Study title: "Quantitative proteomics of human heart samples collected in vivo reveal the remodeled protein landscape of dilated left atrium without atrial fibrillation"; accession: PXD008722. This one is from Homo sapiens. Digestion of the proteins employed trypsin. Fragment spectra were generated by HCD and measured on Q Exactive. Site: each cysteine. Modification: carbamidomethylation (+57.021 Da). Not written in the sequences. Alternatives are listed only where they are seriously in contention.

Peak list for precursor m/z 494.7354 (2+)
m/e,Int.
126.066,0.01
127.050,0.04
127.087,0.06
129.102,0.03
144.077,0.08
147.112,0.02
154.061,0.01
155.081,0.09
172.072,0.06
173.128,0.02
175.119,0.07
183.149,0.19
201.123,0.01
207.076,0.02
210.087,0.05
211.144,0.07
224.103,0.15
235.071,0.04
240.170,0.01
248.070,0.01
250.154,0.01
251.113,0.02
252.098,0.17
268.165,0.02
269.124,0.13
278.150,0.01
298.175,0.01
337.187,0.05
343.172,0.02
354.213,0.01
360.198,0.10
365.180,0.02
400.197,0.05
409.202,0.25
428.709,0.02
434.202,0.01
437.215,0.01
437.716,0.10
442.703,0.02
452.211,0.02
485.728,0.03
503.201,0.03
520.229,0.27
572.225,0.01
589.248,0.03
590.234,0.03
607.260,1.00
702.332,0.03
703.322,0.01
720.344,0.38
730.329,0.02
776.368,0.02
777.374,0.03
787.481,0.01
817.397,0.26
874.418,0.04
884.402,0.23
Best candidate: NGPLSCGQR (prob. 99%)
Mods: only the fixed ones
Formula: C38H65N15O14S
Calculated mass: 987.4556 Da
Mass error: +0.6 ppm
Explained intensity: 82%
Bond coverage: 7 of 8
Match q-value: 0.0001
Taxon: Homo sapiens
Precursor neutral mass: 987.456 Da
Interpreted peaks: int. GP-CO = 127.087; a2 = 144.077; b2-H2O = 154.061; int. GP = 155.081; b2 = 172.072; int. LS-CO = 173.128; y1 = 175.119; int. PL-CO = 183.149; int. LS = 201.123; int. PL = 211.144; int. SC = 248.070; b3-H2O = 251.113; b3-NH3 = 252.098; int. GPL = 268.165; b3 = 269.124; int. PLS = 298.175; y3-NH3 = 343.172; y3 = 360.198; b4-NH3 = 365.180; y7-H2O²⁺ = 400.197; y7²⁺ = 409.202; y8-H2O²⁺ = 428.709; y8²⁺ = 437.716; b5-NH3 = 452.211; precursor-H2O²⁺ = 485.728; y4-NH3 = 503.201; y4 = 520.229; y5-H2O = 589.248; y5-NH3 = 590.234; y5 = 607.260; y6-H2O = 702.332; y6-NH3 = 703.322; y6 = 720.344; y7 = 817.397; y8 = 874.418